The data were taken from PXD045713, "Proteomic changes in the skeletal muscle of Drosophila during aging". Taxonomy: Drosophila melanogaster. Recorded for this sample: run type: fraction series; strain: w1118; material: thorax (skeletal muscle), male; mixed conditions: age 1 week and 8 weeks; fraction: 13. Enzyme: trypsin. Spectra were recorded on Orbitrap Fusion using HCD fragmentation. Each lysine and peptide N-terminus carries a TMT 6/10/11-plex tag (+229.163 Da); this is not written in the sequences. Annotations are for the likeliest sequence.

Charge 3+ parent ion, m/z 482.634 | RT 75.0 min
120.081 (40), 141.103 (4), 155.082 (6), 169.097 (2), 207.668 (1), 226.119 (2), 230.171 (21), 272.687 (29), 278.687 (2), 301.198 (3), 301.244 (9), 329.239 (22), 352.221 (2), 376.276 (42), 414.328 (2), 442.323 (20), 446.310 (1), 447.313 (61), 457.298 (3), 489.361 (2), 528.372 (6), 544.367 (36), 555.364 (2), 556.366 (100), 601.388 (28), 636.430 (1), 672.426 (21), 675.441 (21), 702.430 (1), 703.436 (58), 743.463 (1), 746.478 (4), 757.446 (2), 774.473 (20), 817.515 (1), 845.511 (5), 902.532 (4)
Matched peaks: [(376.28, "y1"), (447.31, "y2"), (544.37, "y3"), (272.69, "y3++"), (601.39, "y4"), (301.20, "y4++"), (672.43, "y5"), (743.46, "y6"), (329.24, "b1"), (442.32, "b2"), (556.37, "b3"), (703.44, "b4"), (774.47, "b5"), (845.51, "b6"), (902.53, "b7"), (757.45, "b5-NH3"), (301.24, "a1"), (414.33, "a2"), (528.37, "a3"), (675.44, "a4"), (746.48, "a5"), (817.52, "a6"), (141.10, "internal PA-CO"), (155.08, "internal GP"), (169.10, "internal PA"), (226.12, "internal AGP"), (120.08, "immonium F"), (230.17, "tag ion")]
Interpretation: VINFAAGPAK
ID confidence: very strong
Explained intensity: 97% | Backbone bonds with an ion: 9 of 9 | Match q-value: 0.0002 | Source protein: Phosphoserine aminotransferase (Psat, Q9VAN0) | Neutral mass: 1444.880 Da